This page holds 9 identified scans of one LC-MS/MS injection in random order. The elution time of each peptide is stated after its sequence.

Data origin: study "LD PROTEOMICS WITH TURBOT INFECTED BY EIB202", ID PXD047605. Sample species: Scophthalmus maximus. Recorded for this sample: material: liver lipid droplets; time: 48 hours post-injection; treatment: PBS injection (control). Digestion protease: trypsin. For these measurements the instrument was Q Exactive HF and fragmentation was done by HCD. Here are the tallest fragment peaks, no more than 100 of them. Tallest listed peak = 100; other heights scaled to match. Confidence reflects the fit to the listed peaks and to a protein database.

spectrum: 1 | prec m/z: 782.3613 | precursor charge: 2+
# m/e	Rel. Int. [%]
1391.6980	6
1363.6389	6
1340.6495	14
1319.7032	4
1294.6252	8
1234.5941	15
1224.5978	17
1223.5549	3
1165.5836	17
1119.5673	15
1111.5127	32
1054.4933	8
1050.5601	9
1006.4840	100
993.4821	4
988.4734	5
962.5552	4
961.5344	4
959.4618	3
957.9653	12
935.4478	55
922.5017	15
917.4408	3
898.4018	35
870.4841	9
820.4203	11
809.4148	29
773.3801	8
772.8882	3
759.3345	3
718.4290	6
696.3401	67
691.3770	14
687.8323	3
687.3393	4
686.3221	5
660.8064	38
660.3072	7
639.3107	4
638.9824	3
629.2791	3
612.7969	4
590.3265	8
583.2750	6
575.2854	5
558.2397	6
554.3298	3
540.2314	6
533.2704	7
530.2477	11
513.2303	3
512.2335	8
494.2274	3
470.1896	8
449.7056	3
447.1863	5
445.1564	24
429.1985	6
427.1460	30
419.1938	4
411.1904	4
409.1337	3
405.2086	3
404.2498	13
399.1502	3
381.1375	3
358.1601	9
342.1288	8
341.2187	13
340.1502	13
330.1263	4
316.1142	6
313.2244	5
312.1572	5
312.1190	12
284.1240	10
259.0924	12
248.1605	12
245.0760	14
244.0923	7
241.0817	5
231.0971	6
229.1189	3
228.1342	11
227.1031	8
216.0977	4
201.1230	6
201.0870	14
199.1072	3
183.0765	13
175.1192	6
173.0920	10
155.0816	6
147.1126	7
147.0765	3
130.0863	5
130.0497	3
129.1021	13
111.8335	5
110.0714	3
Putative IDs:
- EAEDIAN(+0.98)ETWGVTK [0.99]
What each peak is: 1006.48 = y9 | 935.45 = y8 | 427.15 = b4-H2O | 445.16 = b4 | 1234.59 = y11 | 1119.57 = y10 | 201.09 = b2 | 691.38 = y6 | 340.15 = internal EDI-H2O | 183.08 = b2-H2O | 129.10 = y1-H2O | 404.25 = y4 | 312.12 = b3-H2O | 248.16 = y2 | 820.42 = y7 | 530.25 = a5 | 173.09 = a2 | 358.16 = internal EDI | 590.33 = y5 | 147.11 = y1 | 316.11 = internal AED | 1363.64 = y12 | 540.23 = b5-H2O | 558.24 = b5 | 429.20 = internal AEDI | 988.47 = y9-H2O | 130.09 = y1-NH3 | 330.13 = b3 | 629.28 = b6 | 917.44 = y8-H2O
Elution time: 28.7 minutes

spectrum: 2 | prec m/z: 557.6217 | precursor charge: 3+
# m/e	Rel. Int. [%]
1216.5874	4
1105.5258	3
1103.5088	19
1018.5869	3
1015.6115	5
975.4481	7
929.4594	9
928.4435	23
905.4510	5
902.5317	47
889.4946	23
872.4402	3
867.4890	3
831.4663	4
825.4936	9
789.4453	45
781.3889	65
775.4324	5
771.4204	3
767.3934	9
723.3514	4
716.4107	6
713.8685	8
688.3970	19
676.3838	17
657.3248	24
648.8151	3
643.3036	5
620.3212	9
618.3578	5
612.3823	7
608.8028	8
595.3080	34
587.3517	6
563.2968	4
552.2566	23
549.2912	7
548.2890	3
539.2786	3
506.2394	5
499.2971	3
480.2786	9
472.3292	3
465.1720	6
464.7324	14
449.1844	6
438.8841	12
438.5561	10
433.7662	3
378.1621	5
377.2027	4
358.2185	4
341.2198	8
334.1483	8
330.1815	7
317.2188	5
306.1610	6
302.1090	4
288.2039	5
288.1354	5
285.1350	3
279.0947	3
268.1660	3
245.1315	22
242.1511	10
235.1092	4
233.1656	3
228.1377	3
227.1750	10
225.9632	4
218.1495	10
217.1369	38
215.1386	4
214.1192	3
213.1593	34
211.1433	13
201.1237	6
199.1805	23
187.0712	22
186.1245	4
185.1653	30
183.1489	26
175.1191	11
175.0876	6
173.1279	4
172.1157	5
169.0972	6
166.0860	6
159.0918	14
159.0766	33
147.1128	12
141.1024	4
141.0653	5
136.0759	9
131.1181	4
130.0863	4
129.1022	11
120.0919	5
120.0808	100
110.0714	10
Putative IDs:
- MILPIGAANFHEAMR [0.99]
What each peak is: 120.08 = immonium F | 217.14 = a2 | 657.32 = y12++ | 552.26 = y10++ | 245.13 = b2 | 1103.51 = y10 | 175.12 = y1 | 242.15 = internal IGA | 438.56 = y12+++ | 110.07 = immonium H | 608.80 = y11++ | 713.87 = y13++ | 975.45 = y8 | 306.16 = y2 | 643.30 = y5 | 506.24 = y4 | 1216.59 = y11 | 377.20 = y3 | 358.22 = b3 | 648.82 = y12-NH3++ | 268.17 = internal PIG
Elution time: 53.0 minutes

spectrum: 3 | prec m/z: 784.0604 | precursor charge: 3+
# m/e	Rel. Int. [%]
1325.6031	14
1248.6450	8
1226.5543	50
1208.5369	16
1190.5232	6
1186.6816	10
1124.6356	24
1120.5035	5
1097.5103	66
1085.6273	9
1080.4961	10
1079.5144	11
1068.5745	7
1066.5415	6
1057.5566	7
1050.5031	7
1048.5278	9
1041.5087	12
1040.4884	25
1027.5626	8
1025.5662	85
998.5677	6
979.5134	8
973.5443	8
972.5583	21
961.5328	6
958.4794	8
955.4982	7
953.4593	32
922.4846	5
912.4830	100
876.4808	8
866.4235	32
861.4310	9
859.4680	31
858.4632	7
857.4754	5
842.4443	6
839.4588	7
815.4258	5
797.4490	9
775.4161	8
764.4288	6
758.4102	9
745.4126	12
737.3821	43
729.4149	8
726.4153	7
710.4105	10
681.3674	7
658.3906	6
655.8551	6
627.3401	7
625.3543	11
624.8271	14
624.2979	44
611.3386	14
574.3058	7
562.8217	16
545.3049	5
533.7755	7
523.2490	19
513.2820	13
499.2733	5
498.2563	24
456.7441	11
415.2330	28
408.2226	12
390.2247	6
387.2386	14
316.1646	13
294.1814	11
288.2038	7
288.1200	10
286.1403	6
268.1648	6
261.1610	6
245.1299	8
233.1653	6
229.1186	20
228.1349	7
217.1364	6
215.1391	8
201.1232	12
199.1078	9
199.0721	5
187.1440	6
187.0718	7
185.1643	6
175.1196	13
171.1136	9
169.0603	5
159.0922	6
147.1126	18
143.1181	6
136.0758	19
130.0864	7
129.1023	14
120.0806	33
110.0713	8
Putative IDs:
- FPAVPITADIVEGSSELTDNFK [0.90]
What each peak is: 912.48 = b9 | 1025.57 = b10 | 1097.51 = y10 | 1226.55 = y11 | 624.30 = y5 | 737.38 = y6 | 120.08 = immonium F | 953.46 = y8 | 866.42 = y7 | 415.23 = b4 | 1040.49 = y9 | 498.26 = internal PITAD | 1124.64 = b11 | 229.12 = internal DI | 523.25 = y4 | 147.11 = y1 | 1208.54 = y11-H2O | 129.10 = y1-H2O | 611.34 = internal PITADI | 387.24 = a4 | 316.16 = b3 | 408.22 = y3 | 201.12 = internal DI-CO | 294.18 = y2 | 288.12 = internal TAD | 1080.50 = y10-NH3 | 171.11 = internal AV | 797.45 = b8 | 215.14 = internal IT | 245.13 = b2 | 130.09 = y1-NH3 | 187.07 = internal AD | 726.42 = b7 | 268.16 = internal PAV | 217.14 = a2 | 286.14 = internal VEG | 187.14 = internal IT-CO | 143.12 = internal AV-CO
Elution time: 78.1 minutes

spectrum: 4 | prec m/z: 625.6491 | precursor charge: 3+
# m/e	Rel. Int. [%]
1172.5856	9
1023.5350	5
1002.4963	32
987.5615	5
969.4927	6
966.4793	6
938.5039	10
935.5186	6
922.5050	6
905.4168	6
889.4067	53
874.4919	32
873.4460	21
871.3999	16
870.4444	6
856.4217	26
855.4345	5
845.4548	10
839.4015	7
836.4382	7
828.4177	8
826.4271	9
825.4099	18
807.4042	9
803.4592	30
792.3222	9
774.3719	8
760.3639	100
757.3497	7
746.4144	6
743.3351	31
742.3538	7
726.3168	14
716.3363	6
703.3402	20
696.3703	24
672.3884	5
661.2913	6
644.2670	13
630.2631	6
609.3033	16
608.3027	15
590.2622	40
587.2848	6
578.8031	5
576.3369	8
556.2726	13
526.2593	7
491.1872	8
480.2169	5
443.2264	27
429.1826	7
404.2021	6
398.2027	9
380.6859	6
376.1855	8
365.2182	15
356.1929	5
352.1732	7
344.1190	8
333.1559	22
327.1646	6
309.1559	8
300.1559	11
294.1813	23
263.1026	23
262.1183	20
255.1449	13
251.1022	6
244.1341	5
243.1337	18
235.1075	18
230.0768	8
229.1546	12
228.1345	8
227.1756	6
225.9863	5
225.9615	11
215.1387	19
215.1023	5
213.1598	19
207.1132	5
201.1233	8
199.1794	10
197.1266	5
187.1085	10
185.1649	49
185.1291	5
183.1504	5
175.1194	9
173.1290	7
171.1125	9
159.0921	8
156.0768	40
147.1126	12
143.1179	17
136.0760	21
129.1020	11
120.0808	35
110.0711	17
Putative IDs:
- VINDNFGIIEGLM(+15.99)STVH [0.99]
What each peak is: 760.36 = b7 | 889.41 = y8 | 185.16 = a2 | 590.26 = y5 | 156.08 = y1 | 120.08 = immonium F | 1002.50 = y9 | 743.34 = b7-NH3 | 443.23 = y4 | 856.42 = b8-NH3 | 696.37 = y7-CH4SO | 873.45 = b8 | 262.12 = internal NF | 703.34 = b6 | 215.14 = internal IE-CO | 213.16 = b2 | 825.41 = y8-CH4SO | 243.13 = internal IE | 110.07 = immonium H | 143.12 = internal GI-CO | 871.40 = y8-H2O | 255.14 = y2 | 556.27 = b5 | 300.16 = internal IEG | 199.18 = internal II-CO | 845.45 = a8 | 171.11 = internal GI | 1172.59 = b11 | 491.19 = internal NDNF | 230.08 = internal ND | 201.12 = internal TV | 344.12 = internal NDN | 228.13 = internal IN | 352.17 = y6++ | 742.35 = b7-H2O | 173.13 = internal TV-CO | 526.26 = y5-CH4SO | 380.69 = y7++ | 227.18 = internal II | 855.43 = b8-H2O | 356.19 = y3
Elution time: 66.9 minutes

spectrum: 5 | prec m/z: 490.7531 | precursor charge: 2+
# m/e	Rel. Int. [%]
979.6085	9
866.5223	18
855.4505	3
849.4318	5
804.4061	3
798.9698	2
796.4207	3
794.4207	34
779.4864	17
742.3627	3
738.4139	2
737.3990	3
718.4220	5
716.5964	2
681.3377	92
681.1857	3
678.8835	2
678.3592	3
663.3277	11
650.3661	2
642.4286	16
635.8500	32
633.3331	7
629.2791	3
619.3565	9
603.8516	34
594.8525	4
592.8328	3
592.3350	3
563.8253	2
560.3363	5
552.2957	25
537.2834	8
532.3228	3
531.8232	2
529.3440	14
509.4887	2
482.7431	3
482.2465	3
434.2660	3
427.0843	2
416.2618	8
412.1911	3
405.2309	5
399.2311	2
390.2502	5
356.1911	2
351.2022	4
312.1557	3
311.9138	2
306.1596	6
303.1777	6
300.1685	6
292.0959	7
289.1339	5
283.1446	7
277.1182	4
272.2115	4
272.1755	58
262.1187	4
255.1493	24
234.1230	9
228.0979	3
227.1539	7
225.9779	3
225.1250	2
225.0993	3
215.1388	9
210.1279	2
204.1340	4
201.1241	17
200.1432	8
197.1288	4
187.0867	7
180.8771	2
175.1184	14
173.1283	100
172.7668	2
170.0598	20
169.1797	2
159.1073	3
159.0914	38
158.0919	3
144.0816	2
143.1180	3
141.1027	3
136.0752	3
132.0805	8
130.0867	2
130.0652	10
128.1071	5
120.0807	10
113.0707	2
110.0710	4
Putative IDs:
- WIEFVMR [0.99]
What each peak is: 681.34 = y5 | 272.18 = a2 | 159.09 = immonium W | 794.42 = y6 | 552.30 = y4 | 175.12 = y1 | 663.33 = y5-H2O | 120.08 = immonium F | 306.16 = y2 | 300.17 = b2 | 405.23 = y3 | 289.13 = y2-NH3 | 158.09 = y1-NH3
Elution time: 54.0 minutes

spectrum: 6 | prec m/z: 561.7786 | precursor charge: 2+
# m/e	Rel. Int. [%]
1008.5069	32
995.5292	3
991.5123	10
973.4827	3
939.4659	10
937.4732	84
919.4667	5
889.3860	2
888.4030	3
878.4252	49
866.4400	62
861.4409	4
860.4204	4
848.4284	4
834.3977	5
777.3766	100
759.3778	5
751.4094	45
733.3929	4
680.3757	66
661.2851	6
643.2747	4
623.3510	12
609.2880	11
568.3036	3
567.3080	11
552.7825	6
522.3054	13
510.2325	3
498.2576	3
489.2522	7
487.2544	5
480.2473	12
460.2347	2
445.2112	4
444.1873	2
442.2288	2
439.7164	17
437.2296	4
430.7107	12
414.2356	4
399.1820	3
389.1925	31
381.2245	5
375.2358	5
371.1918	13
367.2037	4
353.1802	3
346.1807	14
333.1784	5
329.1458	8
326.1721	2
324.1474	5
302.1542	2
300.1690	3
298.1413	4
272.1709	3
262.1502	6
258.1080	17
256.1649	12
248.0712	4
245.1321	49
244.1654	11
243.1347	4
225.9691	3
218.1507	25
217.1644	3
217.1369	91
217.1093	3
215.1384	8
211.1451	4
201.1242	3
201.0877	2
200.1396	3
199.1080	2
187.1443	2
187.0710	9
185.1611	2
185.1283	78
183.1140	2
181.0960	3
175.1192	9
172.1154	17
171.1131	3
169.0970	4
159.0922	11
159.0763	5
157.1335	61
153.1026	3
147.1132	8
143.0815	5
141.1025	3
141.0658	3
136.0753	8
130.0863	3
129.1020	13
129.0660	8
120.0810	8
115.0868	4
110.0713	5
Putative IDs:
- MLTPAEFDAK [0.99]
What each peak is: 777.38 = y7 | 217.14 = a2 | 878.43 = y8 | 245.13 = b2 | 389.19 = y7++ | 218.15 = y2 | 439.72 = y8++ | 346.18 = b3 | 129.10 = y1-H2O | 430.71 = y8-H2O++ | 480.25 = y4 | 609.29 = y5 | 991.51 = y9 | 120.08 = immonium F | 147.11 = y1 | 333.18 = y3 | 759.38 = y7-H2O | 487.25 = y9-H2O++ | 445.21 = internal PAEF | 860.42 = y8-H2O | 298.14 = internal PAE | 201.12 = y2-NH3 | 200.14 = y2-H2O | 130.09 = y1-NH3
Elution time: 32.3 minutes

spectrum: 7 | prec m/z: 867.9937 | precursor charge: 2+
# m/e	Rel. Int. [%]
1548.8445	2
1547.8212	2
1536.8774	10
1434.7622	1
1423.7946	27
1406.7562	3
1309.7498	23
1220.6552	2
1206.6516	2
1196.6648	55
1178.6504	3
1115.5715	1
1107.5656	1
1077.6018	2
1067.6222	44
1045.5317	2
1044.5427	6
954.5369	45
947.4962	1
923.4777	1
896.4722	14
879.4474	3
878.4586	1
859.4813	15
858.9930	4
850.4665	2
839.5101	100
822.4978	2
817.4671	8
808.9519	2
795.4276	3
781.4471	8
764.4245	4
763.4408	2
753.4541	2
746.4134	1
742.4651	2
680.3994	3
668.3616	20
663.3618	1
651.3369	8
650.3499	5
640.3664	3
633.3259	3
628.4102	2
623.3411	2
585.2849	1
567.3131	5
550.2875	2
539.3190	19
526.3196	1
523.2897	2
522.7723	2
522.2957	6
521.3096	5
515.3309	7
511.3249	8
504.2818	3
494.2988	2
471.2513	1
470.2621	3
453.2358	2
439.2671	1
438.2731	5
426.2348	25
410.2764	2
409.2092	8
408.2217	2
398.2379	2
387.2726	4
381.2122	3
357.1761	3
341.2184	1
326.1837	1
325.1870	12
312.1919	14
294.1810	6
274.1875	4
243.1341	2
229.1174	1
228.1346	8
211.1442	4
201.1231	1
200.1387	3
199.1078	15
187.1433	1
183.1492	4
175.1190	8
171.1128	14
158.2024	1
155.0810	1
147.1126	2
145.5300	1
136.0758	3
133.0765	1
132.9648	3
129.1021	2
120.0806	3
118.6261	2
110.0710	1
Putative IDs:
- TPLNLEIDPNIQIVR [0.99]
What each peak is: 839.51 = y7 | 1196.66 = y10 | 954.54 = y8 | 1067.62 = y9 | 1423.79 = y12 | 426.23 = b4 | 1309.75 = y11 | 668.36 = b6 | 539.32 = b5 | 199.11 = b2 | 859.48 = parent-NH3++ | 896.47 = b8 | 312.19 = b3 | 171.11 = a2 | 325.19 = internal PLN | 1536.88 = y13 | 511.32 = a5 | 228.13 = internal LN | 817.47 = y14++ | 651.34 = b6-NH3 | 175.12 = y1 | 409.21 = b4-NH3 | 781.45 = b7 | 515.33 = y4 | 294.18 = b3-H2O | 522.30 = b5-NH3 | 567.31 = internal PLNLE | 438.27 = internal PLNL | 521.31 = b5-H2O | 650.35 = b6-H2O | 858.99 = parent-H2O++ | 211.14 = internal PL | 274.19 = y2 | 183.15 = internal PL-CO | 387.27 = y3 | 764.42 = b7-NH3 | 357.18 = internal NLE | 879.45 = b8-NH3 | 470.26 = internal LNLE | 1178.65 = y10-H2O | 200.14 = internal LN-CO | 1406.76 = y12-NH3 | 640.37 = a6 | 680.40 = internal PLNLEI | 398.24 = a4 | 808.95 = y14-NH3++ | 408.22 = b4-H2O | 243.13 = internal LE | 763.44 = b7-H2O | 753.45 = a7 | 1220.66 = b11 | 628.41 = y5 | 229.12 = internal ID | 878.46 = b8-H2O | 201.12 = internal ID-CO | 341.22 = internal LNL | 1107.57 = b10
Elution time: 65.4 minutes

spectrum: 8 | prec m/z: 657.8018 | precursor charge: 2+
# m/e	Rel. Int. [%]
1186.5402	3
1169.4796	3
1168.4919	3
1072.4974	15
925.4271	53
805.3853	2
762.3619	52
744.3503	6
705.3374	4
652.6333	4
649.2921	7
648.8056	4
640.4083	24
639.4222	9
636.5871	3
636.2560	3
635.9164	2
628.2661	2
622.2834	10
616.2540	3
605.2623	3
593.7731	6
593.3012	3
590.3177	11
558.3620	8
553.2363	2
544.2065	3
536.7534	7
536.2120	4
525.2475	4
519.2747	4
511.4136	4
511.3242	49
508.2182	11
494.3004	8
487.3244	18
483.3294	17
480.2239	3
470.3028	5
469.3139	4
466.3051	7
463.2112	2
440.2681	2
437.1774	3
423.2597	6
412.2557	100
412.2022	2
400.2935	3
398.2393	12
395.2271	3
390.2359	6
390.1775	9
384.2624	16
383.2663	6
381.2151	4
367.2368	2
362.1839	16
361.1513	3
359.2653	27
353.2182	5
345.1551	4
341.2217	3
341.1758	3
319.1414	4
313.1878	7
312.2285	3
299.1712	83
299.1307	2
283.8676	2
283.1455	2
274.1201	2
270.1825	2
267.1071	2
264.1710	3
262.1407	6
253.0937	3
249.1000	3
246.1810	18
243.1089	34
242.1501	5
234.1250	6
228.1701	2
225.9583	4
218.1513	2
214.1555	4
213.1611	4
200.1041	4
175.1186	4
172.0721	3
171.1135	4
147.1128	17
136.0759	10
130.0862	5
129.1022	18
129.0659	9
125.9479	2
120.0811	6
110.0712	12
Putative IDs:
- AGNFYGDAEKDK [0.99]
What each peak is: 925.43 = y8 | 762.36 = y7 | 243.11 = b3 | 129.10 = y1-H2O | 147.11 = y1 | 362.18 = a4 | 1072.50 = y9 | 590.32 = y5 | 136.08 = immonium Y | 622.28 = y11++ | 390.18 = b4 | 129.07 = b2 | 536.75 = y9++ | 649.29 = parent-NH3++ | 390.24 = y3 | 262.14 = y2 | 593.77 = y10++ | 744.35 = y7-H2O | 120.08 = immonium F | 130.09 = y1-NH3 | 319.14 = internal GNF | 525.25 = a5 | 648.81 = parent-H2O++ | 705.34 = y6 | 519.27 = y4 | 536.21 = b5-NH3 | 1186.54 = y10 | 1168.49 = b11 | 463.21 = y8++ | 553.24 = b5
Elution time: 15.8 minutes

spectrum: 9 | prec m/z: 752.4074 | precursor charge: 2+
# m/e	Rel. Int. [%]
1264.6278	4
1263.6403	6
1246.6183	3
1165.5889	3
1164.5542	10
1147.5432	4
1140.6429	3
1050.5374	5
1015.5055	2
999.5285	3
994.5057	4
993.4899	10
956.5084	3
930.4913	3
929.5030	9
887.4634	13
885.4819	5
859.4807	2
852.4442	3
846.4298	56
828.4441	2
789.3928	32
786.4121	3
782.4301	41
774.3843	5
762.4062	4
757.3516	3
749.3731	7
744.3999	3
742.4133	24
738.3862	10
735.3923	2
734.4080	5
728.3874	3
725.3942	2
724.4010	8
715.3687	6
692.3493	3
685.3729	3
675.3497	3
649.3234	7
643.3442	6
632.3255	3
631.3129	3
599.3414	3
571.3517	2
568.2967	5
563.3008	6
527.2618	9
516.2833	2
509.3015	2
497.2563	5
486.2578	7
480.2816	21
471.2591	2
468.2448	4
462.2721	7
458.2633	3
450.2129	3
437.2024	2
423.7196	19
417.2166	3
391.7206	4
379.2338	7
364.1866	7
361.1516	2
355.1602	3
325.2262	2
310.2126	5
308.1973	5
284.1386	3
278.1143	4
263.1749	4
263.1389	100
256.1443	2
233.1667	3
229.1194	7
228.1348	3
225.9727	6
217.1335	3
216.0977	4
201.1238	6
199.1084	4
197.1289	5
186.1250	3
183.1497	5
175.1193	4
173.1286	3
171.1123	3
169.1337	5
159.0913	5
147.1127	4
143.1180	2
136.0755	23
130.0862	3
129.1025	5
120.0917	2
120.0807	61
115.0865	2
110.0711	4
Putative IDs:
- LDLSGIYPPIATPF [0.99]
What each peak is: 263.14 = y2 | 120.08 = immonium F | 742.41 = y7 | 136.08 = immonium Y | 480.28 = internal PPIAT | 887.46 = y8-H2O | 724.40 = y7-H2O | 379.23 = internal PPIA | 486.26 = b5 | 364.19 = y3 | 229.12 = b2 | 201.12 = a2 | 308.20 = internal PPI | 734.41 = a7 | 468.24 = b5-H2O | 762.41 = b7 | 417.22 = y4-H2O | 744.40 = b7-H2O | 599.34 = b6 | 1140.64 = b11 | 956.51 = b9 | 458.26 = a5 | 471.26 = internal IYPP
Elution time: 84.7 minutes